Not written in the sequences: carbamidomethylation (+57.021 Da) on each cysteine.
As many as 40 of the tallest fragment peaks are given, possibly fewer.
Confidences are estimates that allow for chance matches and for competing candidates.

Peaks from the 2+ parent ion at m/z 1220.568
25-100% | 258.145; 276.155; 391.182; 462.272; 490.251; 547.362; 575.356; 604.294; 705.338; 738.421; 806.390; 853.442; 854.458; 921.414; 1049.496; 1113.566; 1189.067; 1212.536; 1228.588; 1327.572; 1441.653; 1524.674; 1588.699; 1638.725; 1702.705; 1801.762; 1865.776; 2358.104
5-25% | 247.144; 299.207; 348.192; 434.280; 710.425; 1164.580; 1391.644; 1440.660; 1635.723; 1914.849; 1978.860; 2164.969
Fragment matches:
- y2-18, 258.145
- y2, 276.155
- b3, 299.207
- internal AYL, 348.192
- y3, 391.182
- a4, 434.280
- b4, 462.272
- y4, 490.251
- a5, 547.362
- b5, 575.356
- y5, 604.294
- y6, 705.338
- a6, 710.425
- b6, 738.421
- y7, 806.390
- b7, 853.442
- y8, 921.414
- b9, 1113.566
- y10, 1212.536
- b10, 1228.588
- y11, 1327.572
- b11, 1391.644
- y12, 1440.660
- y12 isotope, 1441.653
- y14, 1702.705
- y15, 1865.776
- y16-64, 1914.849
- y16, 1978.860
- b18, 2164.969
Match: KVAYLYDM[Oxidation]IDYQDTTNVDEK - 99%
PTMs: oxidation on M8
Chemical formula: C107H162N24O39S
Share of listed intensity explained: 76%
Bond coverage: 16 of 19
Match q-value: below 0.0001
Measured neutral mass: 2439.121 Da
Order taken from the database: K1-A3, E19-K20

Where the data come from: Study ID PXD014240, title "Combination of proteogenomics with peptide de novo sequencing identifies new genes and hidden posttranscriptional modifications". Species: Sordaria macrospora. Recorded for this sample: strain: R19027 (wild type); genotype: wild type; genome: PRJNA391581; material: mycelium; time: 7 days; medium: BMM liquid medium; method: trypsin digestion, pH 8. Proteolytic enzyme: trypsin.